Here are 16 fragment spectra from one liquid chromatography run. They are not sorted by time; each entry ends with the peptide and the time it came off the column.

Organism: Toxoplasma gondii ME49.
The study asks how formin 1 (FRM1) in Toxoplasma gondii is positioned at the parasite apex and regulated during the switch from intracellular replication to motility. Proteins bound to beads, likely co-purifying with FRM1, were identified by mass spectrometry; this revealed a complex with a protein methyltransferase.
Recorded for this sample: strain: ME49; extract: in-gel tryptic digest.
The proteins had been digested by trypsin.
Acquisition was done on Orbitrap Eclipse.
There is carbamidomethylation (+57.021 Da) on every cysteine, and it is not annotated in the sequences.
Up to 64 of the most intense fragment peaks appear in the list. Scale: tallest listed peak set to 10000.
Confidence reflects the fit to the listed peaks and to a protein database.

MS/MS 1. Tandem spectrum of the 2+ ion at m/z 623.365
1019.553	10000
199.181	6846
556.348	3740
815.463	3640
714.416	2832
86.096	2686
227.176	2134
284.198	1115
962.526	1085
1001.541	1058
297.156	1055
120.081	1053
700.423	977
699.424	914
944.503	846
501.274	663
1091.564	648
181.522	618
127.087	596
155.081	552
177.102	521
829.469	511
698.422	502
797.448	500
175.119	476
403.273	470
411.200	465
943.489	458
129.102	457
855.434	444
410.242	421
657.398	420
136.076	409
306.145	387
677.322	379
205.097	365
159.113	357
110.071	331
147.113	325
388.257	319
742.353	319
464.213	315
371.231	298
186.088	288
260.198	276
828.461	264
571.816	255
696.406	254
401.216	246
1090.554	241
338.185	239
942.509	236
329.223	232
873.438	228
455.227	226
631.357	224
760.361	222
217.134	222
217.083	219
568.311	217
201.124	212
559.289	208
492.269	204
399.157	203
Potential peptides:
1) LIGFTGTPAQIK | 99%
Peak labels:
mz,ion
86.096,imm(L/I)
120.081,imm(F)
129.102,y1-H2O
147.113,y1
177.102,internal-GF-CO
199.181,a2
205.097,internal-GF
227.176,b2
260.198,y2
284.198,b3
297.156,internal-PAQ
306.145,internal-GFT
371.231,y3-NH3
388.257,y3
410.242,internal-PAQI
501.274,y10-H2O++
556.348,y5
657.398,y6
696.406,y7-H2O
714.416,y7
797.448,y8-H2O
815.463,y8
962.526,y9
1001.541,y10-H2O
1019.553,y10
Retention time: 66.6 min

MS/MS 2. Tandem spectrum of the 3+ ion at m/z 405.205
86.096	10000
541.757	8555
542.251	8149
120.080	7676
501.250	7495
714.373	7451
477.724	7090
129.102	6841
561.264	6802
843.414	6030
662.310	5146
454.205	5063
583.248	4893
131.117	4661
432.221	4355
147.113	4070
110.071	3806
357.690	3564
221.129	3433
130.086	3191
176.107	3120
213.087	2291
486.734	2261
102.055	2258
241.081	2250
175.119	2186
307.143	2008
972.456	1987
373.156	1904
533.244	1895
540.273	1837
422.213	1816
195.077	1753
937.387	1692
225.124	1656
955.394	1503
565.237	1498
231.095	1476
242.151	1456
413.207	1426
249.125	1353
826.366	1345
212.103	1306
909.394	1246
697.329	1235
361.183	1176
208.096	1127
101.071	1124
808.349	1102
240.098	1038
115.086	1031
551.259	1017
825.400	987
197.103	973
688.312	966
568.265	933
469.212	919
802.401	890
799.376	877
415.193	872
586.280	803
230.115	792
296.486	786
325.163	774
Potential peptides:
1) LQEEGRPPCK | 99%
Peak labels:
mz,ion
86.096,imm(L/I)
101.071,imm(Q)
102.055,imm(E)
129.102,y1-H2O
130.086,y1-NH3
147.113,y1
225.124,b2-NH3
242.151,b2
307.143,y2
357.690,y6++
413.207,y7-H2O++
422.213,y7++
477.724,y8-H2O++
486.734,y8++
501.250,y4
541.757,y9-H2O++
542.251,y9-NH3++
714.373,y6
825.400,y7-H2O
843.414,y7
972.456,y8
Retention time: 12.2 min

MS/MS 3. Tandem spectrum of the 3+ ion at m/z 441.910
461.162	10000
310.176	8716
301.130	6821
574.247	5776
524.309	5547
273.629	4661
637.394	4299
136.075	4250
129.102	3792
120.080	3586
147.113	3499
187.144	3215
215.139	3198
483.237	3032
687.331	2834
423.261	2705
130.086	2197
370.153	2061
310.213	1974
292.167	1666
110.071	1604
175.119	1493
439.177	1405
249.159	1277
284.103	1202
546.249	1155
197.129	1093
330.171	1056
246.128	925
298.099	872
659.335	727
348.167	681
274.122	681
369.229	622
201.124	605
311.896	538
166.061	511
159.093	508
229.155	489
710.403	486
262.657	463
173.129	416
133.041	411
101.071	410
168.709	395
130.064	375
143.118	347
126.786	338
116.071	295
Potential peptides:
1) YHCLIITLYK | 99%
Peak labels:
mz,ion
110.071,imm(H)
129.102,y1-H2O
130.086,y1-NH3
136.075,imm(Y)
147.113,y1
187.144,internal-IT-CO
197.129,internal-IT-H2O
215.139,internal-IT
246.128,internal-CL-CO
262.657,y4++
274.122,internal-CL
292.167,y2-H2O
298.099,internal-HC
301.130,b2
310.176,y2
423.261,y3
461.162,b3
524.309,y4
546.249,a4
574.247,b4
637.394,y5
659.335,a5
687.331,b5
Retention time: 65.0 min

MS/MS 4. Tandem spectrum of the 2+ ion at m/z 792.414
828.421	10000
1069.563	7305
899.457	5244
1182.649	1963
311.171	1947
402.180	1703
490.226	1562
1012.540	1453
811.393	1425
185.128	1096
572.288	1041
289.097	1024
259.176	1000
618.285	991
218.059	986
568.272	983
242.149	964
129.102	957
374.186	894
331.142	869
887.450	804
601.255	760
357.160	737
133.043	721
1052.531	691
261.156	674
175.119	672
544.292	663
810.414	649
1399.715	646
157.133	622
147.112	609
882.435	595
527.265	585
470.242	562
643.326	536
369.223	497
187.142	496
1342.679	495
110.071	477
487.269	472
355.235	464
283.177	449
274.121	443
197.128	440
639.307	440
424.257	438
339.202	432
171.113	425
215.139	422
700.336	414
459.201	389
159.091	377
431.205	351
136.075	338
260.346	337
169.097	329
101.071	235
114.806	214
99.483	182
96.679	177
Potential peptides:
1) LAGCIGLAPLQNDNK | 99%
Peak labels:
mz,ion
101.071,imm(Q)
129.102,y1-H2O
133.043,imm(C(cam))
147.112,y1
157.133,a2
169.097,internal-AP
171.113,internal-IG
185.128,b2
218.059,internal-GC
242.149,b3
261.156,y2
274.121,internal-CI
289.097,internal-AGC
331.142,internal-GCI
339.202,internal-PLQ
355.235,internal-IGLA
374.186,a4
402.180,b4
490.226,y4
544.292,a6
568.272,internal-PLQND
572.288,b6
601.255,y5-NH3
618.285,y5
810.414,y7-H2O
811.393,y7-NH3
828.421,y7
882.435,y8-NH3
899.457,y8
1012.540,y9
1052.531,y10-NH3
1069.563,y10
1182.649,y11
1342.679,y12
Retention time: 64.8 min

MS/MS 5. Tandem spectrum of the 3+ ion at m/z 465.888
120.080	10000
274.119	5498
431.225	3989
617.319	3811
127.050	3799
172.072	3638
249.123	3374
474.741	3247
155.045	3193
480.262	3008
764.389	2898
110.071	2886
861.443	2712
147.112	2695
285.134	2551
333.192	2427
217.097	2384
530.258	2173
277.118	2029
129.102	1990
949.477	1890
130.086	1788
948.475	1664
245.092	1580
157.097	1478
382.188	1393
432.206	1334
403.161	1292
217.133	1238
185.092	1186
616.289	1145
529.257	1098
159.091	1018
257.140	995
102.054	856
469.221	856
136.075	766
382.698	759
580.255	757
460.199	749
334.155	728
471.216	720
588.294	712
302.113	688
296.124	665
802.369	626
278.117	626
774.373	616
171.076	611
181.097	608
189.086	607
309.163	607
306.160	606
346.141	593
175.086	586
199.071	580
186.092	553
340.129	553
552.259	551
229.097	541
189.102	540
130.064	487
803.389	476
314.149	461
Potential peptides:
1) GNFESPFHFWK | 99%
Peak labels:
mz,ion
102.054,imm(E)
110.071,imm(H)
120.080,imm(F)
129.102,y1-H2O
130.086,y1-NH3
147.112,y1
155.045,b2-NH3
157.097,internal-SP-CO
159.091,imm(W)
172.072,b2
185.092,internal-SP
249.123,internal-FE-CO
257.140,internal-FH-CO
277.118,internal-FE
285.134,internal-FH
302.113,b3-NH3
306.160,internal-FW-CO
309.163,y4++
333.192,y2
334.155,internal-FW
382.188,internal-PFH
382.698,y5++
431.225,y6++
432.206,internal-FHF
469.221,internal-SPFH
471.216,internal-HFW
474.741,y7++
480.262,y3
529.257,internal-PFHF
530.258,y8-H2O++
617.319,y4
764.389,y5
861.443,y6
948.475,y7
949.477,y7 isotope
Retention time: 78.9 min

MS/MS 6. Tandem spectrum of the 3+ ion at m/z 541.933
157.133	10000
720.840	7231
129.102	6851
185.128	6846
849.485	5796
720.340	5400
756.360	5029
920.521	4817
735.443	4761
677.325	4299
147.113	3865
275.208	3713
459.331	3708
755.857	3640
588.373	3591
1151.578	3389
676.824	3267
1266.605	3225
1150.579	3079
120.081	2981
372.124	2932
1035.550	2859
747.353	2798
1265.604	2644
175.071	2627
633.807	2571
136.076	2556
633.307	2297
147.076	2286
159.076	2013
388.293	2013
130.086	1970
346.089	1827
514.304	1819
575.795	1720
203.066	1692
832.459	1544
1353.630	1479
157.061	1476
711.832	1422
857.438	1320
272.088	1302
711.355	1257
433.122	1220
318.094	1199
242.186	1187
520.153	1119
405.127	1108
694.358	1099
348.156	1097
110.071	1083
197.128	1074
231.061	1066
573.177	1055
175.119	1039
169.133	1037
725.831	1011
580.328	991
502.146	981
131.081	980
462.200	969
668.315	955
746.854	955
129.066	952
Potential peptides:
1) IASSDDDANFEALKK | 99%
Peak labels:
mz,ion
120.081,imm(F)
129.102,y1-H2O
130.086,y1-NH3
131.081,internal-AS-CO
147.076,internal-SS-CO
147.113,y1
157.061,internal-SS-H2O
157.133,a2
159.076,internal-AS
175.071,internal-SS
185.128,b2
203.066,internal-SD
231.061,internal-DD
242.186,internal-LK
275.208,y2
318.094,internal-SDD
346.089,internal-DDD
348.156,internal-FEA
388.293,y3
405.127,internal-SSDD
433.122,internal-SDDD
459.331,y4
462.200,internal-ANFE
575.795,y10++
588.373,y5
633.307,y11++
633.807,y11++ isotope
668.315,y12-NH3++
676.824,y12++
677.325,y12++ isotope
711.832,y13-NH3++
720.340,y13++
720.840,y13++ isotope
735.443,y6
746.854,y14-H2O++
755.857,y14++
756.360,y14++ isotope
832.459,y7-NH3
849.485,y7
920.521,y8
1035.550,y9
1150.579,y10
1151.578,y10 isotope
1265.604,y11
1266.605,y11 isotope
Retention time: 36.8 min

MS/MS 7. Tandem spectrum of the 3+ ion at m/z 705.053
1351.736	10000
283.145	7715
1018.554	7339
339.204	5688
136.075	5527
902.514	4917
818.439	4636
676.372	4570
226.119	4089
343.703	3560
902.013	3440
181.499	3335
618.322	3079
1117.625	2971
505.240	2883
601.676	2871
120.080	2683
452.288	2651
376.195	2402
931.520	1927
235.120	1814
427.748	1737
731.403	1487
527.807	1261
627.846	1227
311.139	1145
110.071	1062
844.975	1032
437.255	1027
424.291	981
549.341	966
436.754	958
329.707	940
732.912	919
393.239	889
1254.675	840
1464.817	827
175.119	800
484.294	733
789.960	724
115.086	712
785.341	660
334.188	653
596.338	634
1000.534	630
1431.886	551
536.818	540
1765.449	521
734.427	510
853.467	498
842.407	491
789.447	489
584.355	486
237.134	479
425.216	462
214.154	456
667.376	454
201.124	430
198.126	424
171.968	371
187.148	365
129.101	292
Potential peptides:
1) YFPQLIPHVSISLIEGGSR | 99%
Peak labels:
mz,ion
110.071,imm(H)
120.080,imm(F)
136.075,imm(Y)
175.119,y1
198.126,internal-PQ-CO
201.124,internal-SI
226.119,internal-PQ
235.120,internal-PH
237.134,internal-HV
283.145,a2
311.139,b2
334.188,internal-PHV
339.204,internal-PQL
376.195,y4
452.288,internal-PQLI
505.240,y5
549.341,internal-PQLIP
601.676,y17+++
618.322,y6
627.846,y12++
676.372,y13++
731.403,y7
732.912,y14++
789.447,y15++
818.439,y8
844.975,y16-NH3++
902.013,y17++
902.514,y17++ isotope
931.520,y9
1000.534,y10-H2O
1018.554,y10
1117.625,y11
1254.675,y12
1351.736,y13
1464.817,y14
Retention time: 100.1 min

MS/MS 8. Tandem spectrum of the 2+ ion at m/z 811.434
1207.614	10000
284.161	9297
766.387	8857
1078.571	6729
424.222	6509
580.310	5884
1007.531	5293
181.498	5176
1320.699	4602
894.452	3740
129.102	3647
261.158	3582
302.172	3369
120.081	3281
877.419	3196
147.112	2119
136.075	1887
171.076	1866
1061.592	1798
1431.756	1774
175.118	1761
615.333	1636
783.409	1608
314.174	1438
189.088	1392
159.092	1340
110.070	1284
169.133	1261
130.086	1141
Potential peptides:
1) STLLEALQWGVYNK | 99%
Peak labels:
mz,ion
129.102,y1-H2O
130.086,y1-NH3
136.075,imm(Y)
147.112,y1
159.092,imm(W)
171.076,b2-H2O
189.088,b2
261.158,y2
284.161,b3-H2O
302.172,b3
314.174,internal-LEA
424.222,y3
580.310,y5
615.333,b6
766.387,y6
877.419,y7-NH3
894.452,y7
1007.531,y8
1078.571,y9
1207.614,y10
1320.699,y11
Retention time: 99.0 min

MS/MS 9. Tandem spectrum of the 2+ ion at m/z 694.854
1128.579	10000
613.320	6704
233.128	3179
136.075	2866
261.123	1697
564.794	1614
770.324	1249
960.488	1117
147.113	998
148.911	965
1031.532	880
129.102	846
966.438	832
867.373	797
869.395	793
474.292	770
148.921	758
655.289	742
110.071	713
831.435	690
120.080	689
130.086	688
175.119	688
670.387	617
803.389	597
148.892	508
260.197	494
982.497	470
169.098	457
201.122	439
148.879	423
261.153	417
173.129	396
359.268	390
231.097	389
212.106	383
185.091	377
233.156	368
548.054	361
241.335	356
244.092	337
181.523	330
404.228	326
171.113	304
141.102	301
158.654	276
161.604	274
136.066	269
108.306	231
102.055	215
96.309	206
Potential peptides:
1) YPPAEELDDVLK | 99%
Peak labels:
mz,ion
102.055,imm(E)
129.102,y1-H2O
130.086,y1-NH3
136.075,imm(Y)
141.102,internal-PA-CO
147.113,y1
169.098,internal-PA
233.128,a2
260.197,y2
261.123,b2
359.268,y3
474.292,y4
564.794,y10++
613.320,y11++
655.289,internal-PAEELD
960.488,y8
1031.532,y9
1128.579,y10
Retention time: 75.9 min

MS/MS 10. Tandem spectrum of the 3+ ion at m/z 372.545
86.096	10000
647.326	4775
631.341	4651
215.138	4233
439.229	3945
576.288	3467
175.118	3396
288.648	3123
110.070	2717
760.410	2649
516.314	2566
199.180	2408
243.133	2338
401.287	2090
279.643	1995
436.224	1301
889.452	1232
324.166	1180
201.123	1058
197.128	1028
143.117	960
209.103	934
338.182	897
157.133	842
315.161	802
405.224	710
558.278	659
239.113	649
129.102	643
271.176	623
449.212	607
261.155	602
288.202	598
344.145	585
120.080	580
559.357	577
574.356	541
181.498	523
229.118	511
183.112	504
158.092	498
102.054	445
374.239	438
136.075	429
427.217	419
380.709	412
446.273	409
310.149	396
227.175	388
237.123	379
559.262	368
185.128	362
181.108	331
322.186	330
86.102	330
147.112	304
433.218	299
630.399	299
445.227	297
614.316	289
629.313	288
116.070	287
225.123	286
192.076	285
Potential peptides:
1) LLELAHTYR | 99%
Peak labels:
mz,ion
86.096,imm(L/I)
102.054,imm(E)
110.070,imm(H)
136.075,imm(Y)
157.133,internal-LA-CO
158.092,y1-NH3
175.118,y1
181.108,internal-AH-CO
185.128,internal-LA
199.180,a2
209.103,internal-AH
215.138,internal-LE-CO
225.123,internal-LE-H2O
227.175,b2
239.113,internal-HT
243.133,internal-LE
279.643,y4-H2O++
288.648,y4++
310.149,internal-AHT
315.161,y5-H2O++
322.186,internal-LAH
324.166,y5++
338.182,y2
380.709,y6++
436.224,y7-H2O++
439.229,y3
445.227,y7++
558.278,y4-H2O
559.262,y4-NH3
576.288,y4
629.313,y5-H2O
647.326,y5
760.410,y6
889.452,y7
Retention time: 39.9 min

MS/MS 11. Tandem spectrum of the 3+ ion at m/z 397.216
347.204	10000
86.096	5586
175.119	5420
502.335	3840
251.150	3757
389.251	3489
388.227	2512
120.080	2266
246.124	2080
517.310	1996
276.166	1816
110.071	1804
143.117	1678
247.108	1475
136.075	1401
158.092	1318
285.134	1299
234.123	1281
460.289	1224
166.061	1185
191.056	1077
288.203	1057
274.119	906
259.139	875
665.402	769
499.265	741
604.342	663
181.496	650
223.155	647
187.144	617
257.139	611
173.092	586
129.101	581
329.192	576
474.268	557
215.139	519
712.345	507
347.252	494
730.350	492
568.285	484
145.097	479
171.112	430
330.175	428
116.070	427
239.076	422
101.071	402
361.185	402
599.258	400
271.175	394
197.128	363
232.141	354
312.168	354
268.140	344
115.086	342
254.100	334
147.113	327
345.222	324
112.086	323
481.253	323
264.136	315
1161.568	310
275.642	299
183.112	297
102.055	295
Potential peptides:
1) IHFTSSGIATR | 99%
Peak labels:
mz,ion
86.096,imm(L/I)
110.071,imm(H)
112.086,imm(R-NH3)
120.080,imm(F)
143.117,internal-GI-CO
145.097,internal-AT-CO
158.092,y1-NH3
171.112,internal-GI
173.092,internal-AT
175.119,y1
223.155,a2
251.150,b2
257.139,internal-HF-CO
259.139,y2-NH3
276.166,y2
285.134,internal-HF
329.192,y3-H2O
330.175,y3-NH3
347.204,y3
460.289,y4
481.253,b4-H2O
499.265,b4
517.310,y5
568.285,b5-H2O
604.342,y6
712.345,b7-H2O
730.350,b7
Retention time: 33.4 min

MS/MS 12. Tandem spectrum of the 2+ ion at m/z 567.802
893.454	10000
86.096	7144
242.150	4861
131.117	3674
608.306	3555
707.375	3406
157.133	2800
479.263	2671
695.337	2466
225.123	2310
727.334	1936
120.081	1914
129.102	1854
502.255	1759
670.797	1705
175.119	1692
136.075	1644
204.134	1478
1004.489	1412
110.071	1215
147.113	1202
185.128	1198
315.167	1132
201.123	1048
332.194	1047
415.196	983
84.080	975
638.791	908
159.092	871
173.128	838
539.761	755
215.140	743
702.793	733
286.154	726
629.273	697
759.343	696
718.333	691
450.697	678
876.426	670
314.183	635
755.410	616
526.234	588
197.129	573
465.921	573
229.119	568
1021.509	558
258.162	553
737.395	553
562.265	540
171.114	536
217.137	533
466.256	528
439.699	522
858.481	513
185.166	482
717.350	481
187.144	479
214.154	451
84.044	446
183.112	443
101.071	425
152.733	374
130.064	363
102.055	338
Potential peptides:
1) LQWVEFQGK | 99%
Peak labels:
mz,ion
84.044,imm(E-H2O)
84.080,imm(K-NH3)
86.096,imm(L/I)
101.071,imm(Q)
102.055,imm(E)
120.081,imm(F)
129.102,y1-H2O
147.113,y1
159.092,imm(W)
201.123,internal-VE-CO
204.134,y2
214.154,a2
225.123,b2-NH3
229.119,internal-VE
242.150,b2
258.162,internal-WV-CO
286.154,internal-WV
314.183,y3-H2O
315.167,y3-NH3
332.194,y3
415.196,internal-WVE
479.263,y4
502.255,y8-H2O++
562.265,internal-WVEF
608.306,y5
707.375,y6
876.426,y7-NH3
893.454,y7
1004.489,y8-NH3
1021.509,y8
Retention time: 66.0 min

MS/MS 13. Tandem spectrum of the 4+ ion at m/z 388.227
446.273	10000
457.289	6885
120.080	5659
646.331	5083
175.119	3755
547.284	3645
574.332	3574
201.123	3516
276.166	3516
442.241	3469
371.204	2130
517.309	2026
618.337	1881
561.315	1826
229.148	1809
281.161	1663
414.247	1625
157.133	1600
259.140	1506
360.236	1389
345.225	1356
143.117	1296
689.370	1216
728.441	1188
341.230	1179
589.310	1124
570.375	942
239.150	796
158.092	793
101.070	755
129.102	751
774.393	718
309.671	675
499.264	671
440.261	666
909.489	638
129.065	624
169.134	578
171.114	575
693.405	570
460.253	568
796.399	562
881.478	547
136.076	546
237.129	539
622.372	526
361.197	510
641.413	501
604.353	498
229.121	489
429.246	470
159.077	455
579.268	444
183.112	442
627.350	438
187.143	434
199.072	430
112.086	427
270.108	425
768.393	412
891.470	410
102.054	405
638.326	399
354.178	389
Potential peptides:
1) ALRPPSAESALPGKR | 99%
Peak labels:
mz,ion
102.054,imm(E)
112.086,imm(R-NH3)
157.133,a2
158.092,y1-NH3
175.119,y1
229.148,y4++
341.230,b3
360.236,y3
429.246,y8++
440.261,y4-NH3
457.289,y4
570.375,y5
604.353,b6-H2O
622.372,b6
641.413,y6
693.405,b7
728.441,y7
891.470,b9-H2O
909.489,b9
Retention time: 29.9 min

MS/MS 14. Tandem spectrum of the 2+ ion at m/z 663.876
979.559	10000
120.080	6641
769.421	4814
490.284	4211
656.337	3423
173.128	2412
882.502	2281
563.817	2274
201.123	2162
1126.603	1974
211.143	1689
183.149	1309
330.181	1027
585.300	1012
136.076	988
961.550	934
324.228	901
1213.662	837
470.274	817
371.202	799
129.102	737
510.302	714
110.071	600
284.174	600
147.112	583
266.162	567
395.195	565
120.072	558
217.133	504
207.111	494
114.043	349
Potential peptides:
1) ISFPLLADVSHK | 99%
Peak labels:
mz,ion
110.071,imm(H)
120.080,imm(F)
129.102,y1-H2O
147.112,y1
173.128,a2
183.149,internal-PL-CO
201.123,b2
211.143,internal-PL
266.162,y2-H2O
284.174,y2
324.228,internal-PLL
330.181,b3-H2O
371.202,y3
470.274,y4
490.284,y9++
563.817,y10++
585.300,y5
656.337,y6
769.421,y7
882.502,y8
961.550,y9-H2O
979.559,y9
1213.662,y11
Retention time: 80.6 min

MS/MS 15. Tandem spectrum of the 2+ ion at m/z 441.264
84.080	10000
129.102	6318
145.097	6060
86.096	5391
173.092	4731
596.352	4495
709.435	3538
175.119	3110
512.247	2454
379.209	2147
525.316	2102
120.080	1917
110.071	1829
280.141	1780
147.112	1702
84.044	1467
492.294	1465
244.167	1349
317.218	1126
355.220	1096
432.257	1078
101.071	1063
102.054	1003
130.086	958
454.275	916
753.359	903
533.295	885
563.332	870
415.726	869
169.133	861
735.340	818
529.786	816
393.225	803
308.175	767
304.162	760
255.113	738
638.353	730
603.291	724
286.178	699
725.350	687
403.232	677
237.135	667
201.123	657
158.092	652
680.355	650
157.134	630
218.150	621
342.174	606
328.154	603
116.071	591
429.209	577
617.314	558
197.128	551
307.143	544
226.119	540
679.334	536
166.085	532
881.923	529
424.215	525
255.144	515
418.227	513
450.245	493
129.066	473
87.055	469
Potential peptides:
1) TALAAHVAK | 99%
Peak labels:
mz,ion
84.080,imm(K-NH3)
86.096,imm(L/I)
110.071,imm(H)
129.102,y1-H2O
130.086,y1-NH3
145.097,a2
147.112,y1
173.092,b2
201.123,y2-NH3
218.150,y2
280.141,internal-AAH
286.178,b3
317.218,y3
355.220,y7++
379.209,internal-AAHV
393.225,internal-LAAH
432.257,precursor-H2O++
454.275,y4
525.316,y5
596.352,y6
709.435,y7
Retention time: 14.0 min

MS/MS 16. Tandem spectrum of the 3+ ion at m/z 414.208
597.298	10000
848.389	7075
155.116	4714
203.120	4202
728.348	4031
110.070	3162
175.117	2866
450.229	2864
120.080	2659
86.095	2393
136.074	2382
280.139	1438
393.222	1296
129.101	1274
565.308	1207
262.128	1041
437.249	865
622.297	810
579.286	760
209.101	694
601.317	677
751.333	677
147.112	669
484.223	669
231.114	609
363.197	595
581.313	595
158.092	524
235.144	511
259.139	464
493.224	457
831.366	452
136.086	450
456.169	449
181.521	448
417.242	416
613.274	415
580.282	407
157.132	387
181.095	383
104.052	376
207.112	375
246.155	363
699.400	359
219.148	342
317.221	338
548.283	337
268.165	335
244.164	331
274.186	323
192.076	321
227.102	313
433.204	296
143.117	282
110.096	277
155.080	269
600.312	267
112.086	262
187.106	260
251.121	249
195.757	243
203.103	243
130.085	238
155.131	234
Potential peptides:
1) IAAHPENDFAR | 99%
Peak labels:
mz,ion
86.095,imm(L/I)
110.070,imm(H)
112.086,imm(R-NH3)
120.080,imm(F)
157.132,a2
158.092,y1-NH3
175.117,y1
246.155,y2
280.139,internal-AAH
393.222,b4
456.169,internal-PEND
484.223,y8-H2O++
493.224,y8++
601.317,b6-H2O
622.297,y5
751.333,y6
831.366,b8-NH3
848.389,b8
Retention time: 20.1 min